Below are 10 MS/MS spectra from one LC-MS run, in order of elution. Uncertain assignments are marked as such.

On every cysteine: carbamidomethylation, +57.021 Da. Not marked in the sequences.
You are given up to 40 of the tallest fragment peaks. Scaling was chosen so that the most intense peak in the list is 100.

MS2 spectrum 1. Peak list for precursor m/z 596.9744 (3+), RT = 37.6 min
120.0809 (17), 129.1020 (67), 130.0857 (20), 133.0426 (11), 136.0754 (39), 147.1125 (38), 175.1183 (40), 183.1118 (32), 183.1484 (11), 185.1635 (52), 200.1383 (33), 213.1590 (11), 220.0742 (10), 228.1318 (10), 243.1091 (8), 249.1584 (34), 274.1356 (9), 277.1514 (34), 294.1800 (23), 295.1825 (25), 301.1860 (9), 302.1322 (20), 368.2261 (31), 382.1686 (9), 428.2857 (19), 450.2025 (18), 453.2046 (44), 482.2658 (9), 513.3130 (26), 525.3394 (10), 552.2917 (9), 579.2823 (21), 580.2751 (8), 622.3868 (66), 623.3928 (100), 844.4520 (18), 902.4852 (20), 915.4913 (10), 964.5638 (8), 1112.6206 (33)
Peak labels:
175.1183,y1 +R
513.3130,y4 +PQL
902.4852,y7 +TCK
1112.6206,y9 +PI
213.1590,b2 +LV
185.1635,a2
133.0426,C(cam) immonium
Possible peptides:
- LVCSSEPITCKPQLR picked at isotope +1 (likely)

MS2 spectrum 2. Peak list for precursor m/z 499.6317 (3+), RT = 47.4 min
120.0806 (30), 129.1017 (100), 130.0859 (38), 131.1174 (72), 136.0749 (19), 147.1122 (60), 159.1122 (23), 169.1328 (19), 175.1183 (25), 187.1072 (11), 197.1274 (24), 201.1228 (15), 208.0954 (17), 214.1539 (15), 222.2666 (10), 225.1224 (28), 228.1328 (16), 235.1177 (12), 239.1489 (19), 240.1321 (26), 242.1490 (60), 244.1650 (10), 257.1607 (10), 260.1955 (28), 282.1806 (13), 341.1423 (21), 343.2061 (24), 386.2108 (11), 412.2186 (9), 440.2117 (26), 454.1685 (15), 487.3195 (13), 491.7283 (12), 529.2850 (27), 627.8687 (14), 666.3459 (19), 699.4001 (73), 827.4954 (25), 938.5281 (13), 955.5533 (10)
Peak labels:
147.1122,y1 +K
260.1955,y2 +I
487.3195,y4 +QV
244.1650,y4++
699.4001,y6 +PD
827.4954,y7 +K
955.5533,y8 +Q
627.8687,y11++ +LSV
242.1490,b2 +LQ
129.1017,y1-H2O
130.0859,y1-NH3
938.5281,y8-NH3
225.1224,b2-NH3
214.1539,a2
341.1423,int(PDQ)
440.2117,int(PDQV)
Possible peptides:
- LQLSVQKPDQVIK picked at isotope +1 (near certain)
Formula: C67H118N18O20
Bond coverage: 7 of 12
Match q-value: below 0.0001
Taxon: Mus musculus

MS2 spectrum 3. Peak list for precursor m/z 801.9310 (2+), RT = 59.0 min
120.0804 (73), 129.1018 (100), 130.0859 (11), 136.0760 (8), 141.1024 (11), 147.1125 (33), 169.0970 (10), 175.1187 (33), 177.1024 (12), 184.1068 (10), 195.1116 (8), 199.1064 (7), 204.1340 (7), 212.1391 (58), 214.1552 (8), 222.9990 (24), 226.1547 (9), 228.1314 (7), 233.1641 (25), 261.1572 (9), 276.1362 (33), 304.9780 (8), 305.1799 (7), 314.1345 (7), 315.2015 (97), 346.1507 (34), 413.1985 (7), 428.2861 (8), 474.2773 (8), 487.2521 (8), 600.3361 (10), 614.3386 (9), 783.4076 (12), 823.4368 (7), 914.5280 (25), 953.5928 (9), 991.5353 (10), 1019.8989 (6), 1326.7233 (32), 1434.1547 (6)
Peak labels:
147.1125,y1 +K
315.2015,y3 +PA
428.2861,y4 +I
914.5280,y8
1326.7233,y12
276.1362,b2 +KM(ox)
129.1018,y1-H2O
130.0859,y1-NH3
212.1391,b2-CH4SO
314.1345,int(PES)
413.1985,int(PESV)
487.2521,int(PLEF)
600.3361,int(PLEFI)
120.0804,F immonium
Possible peptides:
- KM(ox)PESVPLEFIPAK picked at isotope +1 (very likely)
Formula: C74H120N16O21S
Bond coverage: 5 of 13
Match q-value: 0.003
Taxon: Mus musculus

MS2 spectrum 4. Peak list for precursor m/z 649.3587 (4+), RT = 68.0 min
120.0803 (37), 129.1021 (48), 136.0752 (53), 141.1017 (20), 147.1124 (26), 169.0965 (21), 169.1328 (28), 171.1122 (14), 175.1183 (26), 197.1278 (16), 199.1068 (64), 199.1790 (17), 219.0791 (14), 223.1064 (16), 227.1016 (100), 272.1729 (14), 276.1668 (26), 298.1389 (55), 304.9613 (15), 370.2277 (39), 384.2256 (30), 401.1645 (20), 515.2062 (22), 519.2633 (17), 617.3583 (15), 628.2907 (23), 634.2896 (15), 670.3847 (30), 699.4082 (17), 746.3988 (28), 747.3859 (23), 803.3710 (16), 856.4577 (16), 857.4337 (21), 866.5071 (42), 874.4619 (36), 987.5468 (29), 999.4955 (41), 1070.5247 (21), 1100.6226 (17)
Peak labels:
147.1124,y1 +K
617.3583,y5
746.3988,y6 +E
874.4619,y7 +Q
987.5468,y8 +I
1100.6226,y9 +L
169.0965,b2 +AP
670.3847,b6
384.2256,b7++ +P
866.5071,b8 +V
129.1021,y1-H2O
856.4577,y7-H2O
857.4337,y7-NH3
197.1278,b4-NH3++
141.1017,a2
401.1645,int(PTSD)
515.2062,int(PTSDN)
628.2907,int(PTSDNI)
136.0752,Y immonium
Possible peptides:
- APLKPYPVPTSDNILIQEQTQLK picked at isotope +1 (very likely)
Formula: C118H193N29O36
Bond coverage: 10 of 22
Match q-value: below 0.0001
Taxon: Mus musculus

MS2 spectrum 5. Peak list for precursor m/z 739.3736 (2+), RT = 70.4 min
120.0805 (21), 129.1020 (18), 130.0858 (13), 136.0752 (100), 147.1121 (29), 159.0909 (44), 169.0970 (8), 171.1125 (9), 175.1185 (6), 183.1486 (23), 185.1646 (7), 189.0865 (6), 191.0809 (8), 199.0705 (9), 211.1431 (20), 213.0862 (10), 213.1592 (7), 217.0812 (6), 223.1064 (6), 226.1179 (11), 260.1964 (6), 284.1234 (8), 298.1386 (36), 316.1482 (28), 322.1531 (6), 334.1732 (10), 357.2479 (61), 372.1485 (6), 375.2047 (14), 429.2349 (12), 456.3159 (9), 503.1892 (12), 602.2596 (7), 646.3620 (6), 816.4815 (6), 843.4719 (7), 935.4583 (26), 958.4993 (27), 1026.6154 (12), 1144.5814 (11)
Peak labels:
147.1121,y1 +K
260.1964,y2 +I
357.2479,y3 +P
456.3159,y4 +V
843.4719,y7 +QQM
958.4993,y8 +N(deam)
1144.5814,y9 +W
171.1125,b2 +LG
334.1732,b3 +Y
129.1020,y1-H2O
130.0858,y1-NH3
183.1486,int(PI-CO)
211.1431,int(PI)
372.1485,int(N(deam)QQ)
503.1892,int(N(deam)QQM)
136.0752,Y immonium
159.0909,W immonium
Possible peptides:
- LGYWN(deam)QQMVPIK (near certain)
Formula: C69H104N16O18S
Bond coverage: 8 of 11
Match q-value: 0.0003

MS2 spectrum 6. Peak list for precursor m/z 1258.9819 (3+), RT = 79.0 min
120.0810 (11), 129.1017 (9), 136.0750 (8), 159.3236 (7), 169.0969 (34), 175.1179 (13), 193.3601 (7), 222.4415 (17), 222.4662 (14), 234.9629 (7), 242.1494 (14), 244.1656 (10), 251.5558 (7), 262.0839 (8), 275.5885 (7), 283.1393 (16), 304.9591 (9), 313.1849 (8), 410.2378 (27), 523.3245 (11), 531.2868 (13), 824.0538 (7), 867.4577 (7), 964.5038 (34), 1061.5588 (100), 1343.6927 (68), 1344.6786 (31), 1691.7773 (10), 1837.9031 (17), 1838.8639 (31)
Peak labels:
244.1656,y2 +PK
867.4577,y8
964.5038,y9 +P
1061.5588,y10 +P
531.2868,y10++
1343.6927,y13 +PAN
313.1849,b3 +KPS
1837.9031,b17
129.1017,y1-H2O
169.0969,int(PA)
242.1494,int(LQ)
283.1393,int(PAN)
410.2378,int(PALQ)
523.3245,int(PALQL)
120.0810,F immonium
136.0750,Y immonium
Possible peptides:
- KPSLLYEGFESPTMASVPALQLAPANPPPPEVSNPK picked at isotope +1 (toss-up)

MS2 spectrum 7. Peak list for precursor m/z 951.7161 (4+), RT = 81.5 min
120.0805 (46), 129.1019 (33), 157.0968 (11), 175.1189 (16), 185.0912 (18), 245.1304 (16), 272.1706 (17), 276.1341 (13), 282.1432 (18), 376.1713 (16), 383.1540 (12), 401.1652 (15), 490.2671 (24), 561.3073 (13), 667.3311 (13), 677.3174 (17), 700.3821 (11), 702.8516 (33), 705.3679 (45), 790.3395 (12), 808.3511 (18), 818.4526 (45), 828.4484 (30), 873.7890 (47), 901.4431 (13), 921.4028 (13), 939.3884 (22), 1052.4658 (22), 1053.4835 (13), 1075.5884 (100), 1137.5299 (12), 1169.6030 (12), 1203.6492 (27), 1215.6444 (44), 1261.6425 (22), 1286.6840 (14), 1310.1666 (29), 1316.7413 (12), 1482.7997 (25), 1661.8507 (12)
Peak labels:
175.1189,y1 +R
705.3679,y6
818.4526,y7 +L
1215.6444,y11
1286.6840,y12 +A
1482.7997,y14 +PV
1169.6030,y21++
1261.6425,y23++ +PS
1310.1666,y24++ +P
873.7890,y24+++
185.0912,b2 +SP
401.1652,b4 +SE
677.3174,b6 +YL
808.3511,b7 +M
939.3884,b8 +M
1052.4658,b9 +L
383.1540,b4-H2O
790.3395,b7-H2O
157.0968,a2
245.1304,int(LM)
282.1432,int(PPS)
376.1713,int(LMM)
Possible peptides:
- SPSEYLMMLMPPSPEEEKDKPVAPSNVLSMAQLR picked at isotope +2 (very likely)
Formula: C165H269N41O53S4
Bond coverage: 15 of 33
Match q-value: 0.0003
Taxon: Mus musculus

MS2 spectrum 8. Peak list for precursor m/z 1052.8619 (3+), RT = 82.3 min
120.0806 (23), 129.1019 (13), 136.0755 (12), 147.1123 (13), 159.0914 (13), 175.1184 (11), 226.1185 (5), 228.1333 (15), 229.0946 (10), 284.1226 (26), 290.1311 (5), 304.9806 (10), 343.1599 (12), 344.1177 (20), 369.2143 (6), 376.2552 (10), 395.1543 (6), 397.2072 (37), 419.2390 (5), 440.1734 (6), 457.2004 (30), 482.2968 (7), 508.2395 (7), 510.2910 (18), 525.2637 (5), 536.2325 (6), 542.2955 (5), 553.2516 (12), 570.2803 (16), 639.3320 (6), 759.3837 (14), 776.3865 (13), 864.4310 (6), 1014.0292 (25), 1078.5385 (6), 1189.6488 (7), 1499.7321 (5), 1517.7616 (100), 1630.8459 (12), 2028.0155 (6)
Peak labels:
147.1123,y1 +K
525.2637,y5
776.3865,y8 +PPG
1517.7616,y16
759.3837,y16++
1630.8459,y17 +L
1014.0292,y21++
1078.5385,y22++ +E
228.1333,b2 +IN
457.2004,b4 +ND
570.2803,b5 +L
129.1019,y1-H2O
508.2395,y5-NH3
1499.7321,y16-H2O
440.1734,b4-NH3
553.2516,b5-NH3
284.1226,int(PAD)
343.1599,int(NDL)
344.1177,int(NND)
397.2072,int(PADL)
510.2910,int(PADLL)
120.0806,F immonium
159.0914,W immonium
Possible peptides:
- INNDLLMWEPADLLPTSSAAARPPGSSGFK picked at isotope +1 (very likely)
Formula: C140H219N37O44S
Bond coverage: 10 of 29
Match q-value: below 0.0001
Taxon: Mus musculus

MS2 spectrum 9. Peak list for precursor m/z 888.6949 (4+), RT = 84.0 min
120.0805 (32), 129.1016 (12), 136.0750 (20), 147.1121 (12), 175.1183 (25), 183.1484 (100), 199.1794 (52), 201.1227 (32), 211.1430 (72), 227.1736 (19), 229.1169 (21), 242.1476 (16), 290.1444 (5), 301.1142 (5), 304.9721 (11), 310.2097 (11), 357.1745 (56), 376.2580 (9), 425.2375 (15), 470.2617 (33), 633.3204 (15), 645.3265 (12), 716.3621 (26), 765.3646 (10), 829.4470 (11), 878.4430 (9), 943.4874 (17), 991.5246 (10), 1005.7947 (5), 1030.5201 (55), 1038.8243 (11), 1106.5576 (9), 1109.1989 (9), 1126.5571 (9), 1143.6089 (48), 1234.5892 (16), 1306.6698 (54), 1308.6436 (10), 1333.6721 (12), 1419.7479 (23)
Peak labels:
147.1121,y1 +K
765.3646,y6
878.4430,y7 +L
991.5246,y8 +L
1106.5576,y9 +D
1234.5892,y10 +Q
1333.6721,y11 +V
1005.7947,y26+++
1038.8243,y27+++ +V
227.1736,b2 +II
129.1016,y1-H2O
199.1794,a2
120.0805,F immonium
Possible peptides:
- IIPIVN(deam)GQIHSVCSETPSHFVQDLLMMEQVK picked at isotope +1 (very likely)
Formula: C156H252N40O48S3
Bond coverage: 10 of 30
Taxon: Mus musculus

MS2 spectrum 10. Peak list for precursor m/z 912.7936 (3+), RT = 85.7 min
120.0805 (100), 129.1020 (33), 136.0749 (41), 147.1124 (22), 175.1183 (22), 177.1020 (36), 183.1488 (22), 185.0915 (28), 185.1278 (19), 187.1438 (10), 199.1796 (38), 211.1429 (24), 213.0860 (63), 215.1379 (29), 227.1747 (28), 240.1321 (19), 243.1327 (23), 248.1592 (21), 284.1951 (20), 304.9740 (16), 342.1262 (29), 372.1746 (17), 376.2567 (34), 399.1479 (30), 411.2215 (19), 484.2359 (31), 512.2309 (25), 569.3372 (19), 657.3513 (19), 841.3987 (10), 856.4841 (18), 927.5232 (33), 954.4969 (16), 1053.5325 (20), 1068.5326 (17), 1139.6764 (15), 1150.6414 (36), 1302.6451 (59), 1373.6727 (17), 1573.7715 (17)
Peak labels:
147.1124,y1 +K
248.1592,y2 +T
411.2215,y3 +Y
841.3987,y7
954.4969,y8 +L
1068.5326,y9 +N
1302.6451,y11 +PH
1373.6727,y12 +A
129.1020,y1-H2O
177.1020,a2
284.1951,int(GIL)
342.1262,int(PDE)
399.1479,int(PDEG)
512.2309,int(PDEGI)
120.0805,F immonium
136.0749,Y immonium
Possible peptides:
- GFPDEGILAVYSLAPHNLGEMLYTK picked at isotope +1 (very likely)
Formula: C126H191N29O37S
Bond coverage: 8 of 24
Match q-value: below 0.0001
Taxon: Mus musculus

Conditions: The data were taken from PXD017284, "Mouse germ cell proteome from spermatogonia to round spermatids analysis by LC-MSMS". The analysed material came from Mus musculus. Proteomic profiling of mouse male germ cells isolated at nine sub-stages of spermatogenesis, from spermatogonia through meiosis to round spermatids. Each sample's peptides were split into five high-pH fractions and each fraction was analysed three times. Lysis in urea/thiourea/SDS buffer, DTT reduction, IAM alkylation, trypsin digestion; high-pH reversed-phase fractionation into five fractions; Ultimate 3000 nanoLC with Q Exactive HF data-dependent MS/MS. Recorded for this sample: material: male germ cells; fraction: fraction 4. Digestion of the proteins employed trypsin. Instrument used: Q Exactive HF. Fragmentation used: HCD.